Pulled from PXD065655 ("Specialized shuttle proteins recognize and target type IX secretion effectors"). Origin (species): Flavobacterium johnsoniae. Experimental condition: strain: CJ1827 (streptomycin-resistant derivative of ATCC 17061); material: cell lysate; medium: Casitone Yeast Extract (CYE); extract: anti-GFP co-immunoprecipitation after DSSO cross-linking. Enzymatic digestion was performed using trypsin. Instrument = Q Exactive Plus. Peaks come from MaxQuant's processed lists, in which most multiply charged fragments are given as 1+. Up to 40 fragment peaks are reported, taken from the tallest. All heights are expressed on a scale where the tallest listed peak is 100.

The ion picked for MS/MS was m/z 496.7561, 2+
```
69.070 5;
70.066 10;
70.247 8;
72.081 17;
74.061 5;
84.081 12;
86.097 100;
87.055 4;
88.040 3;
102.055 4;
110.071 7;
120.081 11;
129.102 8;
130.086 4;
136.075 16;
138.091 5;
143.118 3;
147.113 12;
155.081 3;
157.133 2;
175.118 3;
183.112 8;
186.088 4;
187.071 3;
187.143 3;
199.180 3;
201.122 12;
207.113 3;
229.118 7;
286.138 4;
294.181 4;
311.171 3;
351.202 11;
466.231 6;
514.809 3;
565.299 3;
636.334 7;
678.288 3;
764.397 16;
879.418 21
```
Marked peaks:
- 147.113: y1 +K
- 294.181: y2 +F
- 351.202: y3 +G
- 466.231: y4 +D
- 565.299: y5 +V
- 636.334: y6 +A
- 764.397: y8 +GA
- 879.418: y9 +D
- 229.118: b2 +ID
- 286.138: b3 +G
- 129.102: y1-H2O
- 130.086: y1-NH3
- 201.122: a2
- 72.081: Imm-V
- 84.081: Imm-K-NH3
- 86.097: Imm-L/I
- 88.040: Imm-D
- 120.081: Imm-F
Suggested sequence: IDGAAVDGFK (very high, 99%)
Chemical formula: C44H69N11O15
Precursor mass error: +0.2 ppm
Matched intensity: 70%
Backbone bonds with an ion: 9 of 9
Source protein: Alpha-glucosidase (SAMN05444388_1324, A0A1M5WDD0)
Residues the ladder does not order: none